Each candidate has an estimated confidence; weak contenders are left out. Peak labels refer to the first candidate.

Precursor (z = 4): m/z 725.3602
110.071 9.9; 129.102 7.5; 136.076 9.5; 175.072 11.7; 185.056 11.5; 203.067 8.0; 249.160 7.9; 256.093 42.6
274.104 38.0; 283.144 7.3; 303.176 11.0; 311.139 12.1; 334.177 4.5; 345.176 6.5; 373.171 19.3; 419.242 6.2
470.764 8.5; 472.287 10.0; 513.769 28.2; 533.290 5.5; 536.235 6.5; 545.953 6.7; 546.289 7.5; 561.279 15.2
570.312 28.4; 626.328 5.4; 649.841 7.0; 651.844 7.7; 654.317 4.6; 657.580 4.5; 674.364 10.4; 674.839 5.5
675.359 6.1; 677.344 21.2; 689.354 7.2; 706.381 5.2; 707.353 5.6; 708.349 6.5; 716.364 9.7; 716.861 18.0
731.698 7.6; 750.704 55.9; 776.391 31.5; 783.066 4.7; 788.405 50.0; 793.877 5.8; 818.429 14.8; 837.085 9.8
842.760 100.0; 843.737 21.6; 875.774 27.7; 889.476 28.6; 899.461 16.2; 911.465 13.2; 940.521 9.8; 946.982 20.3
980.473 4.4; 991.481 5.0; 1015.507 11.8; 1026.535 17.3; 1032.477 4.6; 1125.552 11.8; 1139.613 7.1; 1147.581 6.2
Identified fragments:
y4	472.287
y8	940.521
y8++	470.764
y11++	649.841
y12++	706.381
y14++	818.429
y14+++	545.953
y16++	911.465
y17++	946.982
y18++	1015.507
y18+++	677.344
y19+++	731.698
y20++	1125.552
y20+++	750.704
y21+++	788.405
y22+++	842.760
y23+++	875.774
y24+++	899.461
y24++++	674.839
b2	203.067
b3	274.104
b4	373.171
b5	536.235
b2-H2O	185.056
b3-H2O	256.093
a2	175.072
a4	345.176
int. AVY	334.177
Imm-H	110.071
Imm-Y	136.076
y14+++ 13C	546.289
Proposed peptides:
1) DSAVYIGYHAADSHISRDPNKEPISR (confidence 0.99)
Mods: none
Molecular formula: C125H192N38O42
Precursor error: +2.1 ppm
Cleavages seen: 14 of 25
Protein match: Sulfite oxidase (Celly_3002, F0RCT7)
Location: 175-200
Organism: Cellulophaga lytica

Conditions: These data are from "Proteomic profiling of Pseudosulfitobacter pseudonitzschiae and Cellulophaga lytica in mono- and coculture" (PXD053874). The study covers Cellulophaga lytica and Pseudosulfitobacter pseudonitzschiae. Conditions of this sample: material: cells from agar colonies; medium: RMAR agar (1.2% agar). Peptides were generated by digestion with trypsin. MS/MS on Orbitrap Exploris 480, fragmentation by HCD.